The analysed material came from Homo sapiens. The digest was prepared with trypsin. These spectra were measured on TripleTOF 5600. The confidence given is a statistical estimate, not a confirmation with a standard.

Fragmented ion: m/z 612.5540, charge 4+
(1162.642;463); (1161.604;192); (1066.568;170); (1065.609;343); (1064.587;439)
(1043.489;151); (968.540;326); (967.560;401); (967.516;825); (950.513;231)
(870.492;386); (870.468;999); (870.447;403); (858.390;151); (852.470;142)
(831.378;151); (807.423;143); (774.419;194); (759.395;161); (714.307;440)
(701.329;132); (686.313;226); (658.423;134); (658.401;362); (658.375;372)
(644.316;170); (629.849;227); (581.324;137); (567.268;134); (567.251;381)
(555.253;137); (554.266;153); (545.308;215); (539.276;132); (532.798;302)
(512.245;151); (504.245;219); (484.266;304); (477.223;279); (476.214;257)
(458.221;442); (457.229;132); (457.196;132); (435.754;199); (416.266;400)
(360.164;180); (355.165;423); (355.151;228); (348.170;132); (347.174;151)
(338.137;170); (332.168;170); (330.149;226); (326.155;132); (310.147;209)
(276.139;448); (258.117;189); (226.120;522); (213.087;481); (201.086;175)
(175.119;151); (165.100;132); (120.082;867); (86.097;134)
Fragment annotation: 86.10: immonium L/I; 120.08: immonium F; 175.12: y1+; 201.09: b2+; 330.15: b3-H2O+; 347.17: internal AFQ; 355.17: internal PQE; 416.27: y3+; 476.21: b4+; 484.27: y8++; 504.25: internal PPPPD; 532.80: y9++; 545.31: y4+; 554.27: internal PDFPP; 555.25: b5-H2O+; 581.32: y10++; 629.85: y11++; 658.40: y5+; 701.33: b6+; 852.47: y7-H2O+; 870.47: y7+; 950.51: y8-NH3+; 967.52: y8+; 1064.59: y9+; 1161.60: y10+
Top hit: EAFQPQEPDFPPPPPDLEQLR
Match probability: 99%
Modifications: none
Formula: C112H163N27O35
Calculated monoisotopic mass: 2446.1805 Da
Mass error: +2.6 ppm
Matched intensity: 44%
Source protein: Vinculin (VCL, P18206)
Location: 833-853
Residues whose order the peaks leave open: E1-A2, F3-Q4, P5-Q6, E7-F10, P15-D16, Q19-L20